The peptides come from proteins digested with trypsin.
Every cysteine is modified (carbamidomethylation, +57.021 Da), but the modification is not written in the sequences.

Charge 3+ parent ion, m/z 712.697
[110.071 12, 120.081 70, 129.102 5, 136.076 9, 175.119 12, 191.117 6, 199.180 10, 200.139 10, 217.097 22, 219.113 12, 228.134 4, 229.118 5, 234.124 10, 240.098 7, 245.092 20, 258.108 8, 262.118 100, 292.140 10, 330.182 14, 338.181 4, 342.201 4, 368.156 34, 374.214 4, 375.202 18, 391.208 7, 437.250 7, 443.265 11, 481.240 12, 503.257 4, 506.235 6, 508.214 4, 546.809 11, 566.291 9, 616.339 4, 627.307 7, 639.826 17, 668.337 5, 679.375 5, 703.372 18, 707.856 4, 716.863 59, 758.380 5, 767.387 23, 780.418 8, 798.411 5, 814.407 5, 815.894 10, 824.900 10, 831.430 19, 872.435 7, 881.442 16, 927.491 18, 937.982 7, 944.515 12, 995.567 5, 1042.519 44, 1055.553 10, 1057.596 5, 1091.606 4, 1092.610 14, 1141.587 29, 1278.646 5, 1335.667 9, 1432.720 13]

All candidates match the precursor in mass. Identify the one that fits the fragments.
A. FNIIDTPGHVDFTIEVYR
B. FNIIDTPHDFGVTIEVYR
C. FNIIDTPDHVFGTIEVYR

Candidate A: FNIIDTPGHVDFTIEVYR. Count the b and y ions that match: 21 for A, 16 for B and 16 for C.

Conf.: 99%
Marked peaks:
175.12: y1 +R
338.18: y2 +Y
437.25: y3 +V
566.29: y4 +E
679.38: y5 +I
780.42: y6 +T
927.49: y7 +F
1042.52: y8 +D
1141.59: y9 +V
1278.65: y10 +H
639.83: y10^2+
1335.67: y11 +G
668.34: y11^2+
1432.72: y12 +P
716.86: y12^2+
767.39: y13^2+ +T
824.90: y14^2+ +D
881.44: y15^2+ +I
937.98: y16^2+ +I
262.12: b2 +FN
375.20: b3 +I
707.86: y12-H2O^2+
758.38: y13-H2O^2+
815.89: y14-H2O^2+
872.44: y15-H2O^2+
245.09: b2-NH3
234.12: a2
200.14: int NI-CO
228.13: int NI
229.12: int ID
292.14: int PGH
342.20: int IID
391.21: int PGHV
506.24: int PGHVD
110.07: Imm-H
120.08: Imm-F
136.08: Imm-Y